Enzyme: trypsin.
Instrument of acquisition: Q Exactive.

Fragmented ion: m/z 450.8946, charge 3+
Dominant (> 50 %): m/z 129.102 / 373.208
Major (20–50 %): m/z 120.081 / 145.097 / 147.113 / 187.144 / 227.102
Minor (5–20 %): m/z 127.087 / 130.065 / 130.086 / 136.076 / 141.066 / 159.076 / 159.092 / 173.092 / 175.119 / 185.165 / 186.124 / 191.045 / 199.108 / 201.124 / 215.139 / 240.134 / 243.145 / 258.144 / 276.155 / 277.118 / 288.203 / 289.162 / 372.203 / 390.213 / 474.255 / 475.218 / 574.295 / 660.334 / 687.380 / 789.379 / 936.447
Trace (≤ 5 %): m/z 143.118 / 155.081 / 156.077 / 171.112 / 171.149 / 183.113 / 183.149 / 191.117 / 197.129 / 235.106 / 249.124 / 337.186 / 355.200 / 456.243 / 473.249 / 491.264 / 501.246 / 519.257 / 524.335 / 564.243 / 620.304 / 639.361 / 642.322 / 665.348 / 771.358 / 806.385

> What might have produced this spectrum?
1. ATGGKFEWTPEK (confidence 0.99)

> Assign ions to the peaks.
129.102 y1-H2O; 373.208 y3; 120.081 imm. F; 145.097 a2; 147.113 y1; 130.086 y1-NH3; 159.092 imm. W; 474.255 y4; 173.092 b2; 258.144 y2-H2O; 936.447 y7; 276.155 y2; 789.379 y6; 390.213 internal-GGKF; 660.334 y5; 243.145 internal-GGK; 355.200 y3-H2O; 155.081 b2-H2O; 456.243 y4-H2O; 642.322 y5-H2O; 564.243 internal-FEWT

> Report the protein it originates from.
Yeast cell wall synthesis Kre9/Knh1-like N-terminal domain-containing protein (AA0117_g3031, A0A4Q4NNG3, Alternaria alternata), residues 70 to 81; number of other genes with the same peptide: 1.

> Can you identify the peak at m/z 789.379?
The ion at m/z 789.379 is y6, corresponding to the last 6 residues (EWTPEK), charge 1+.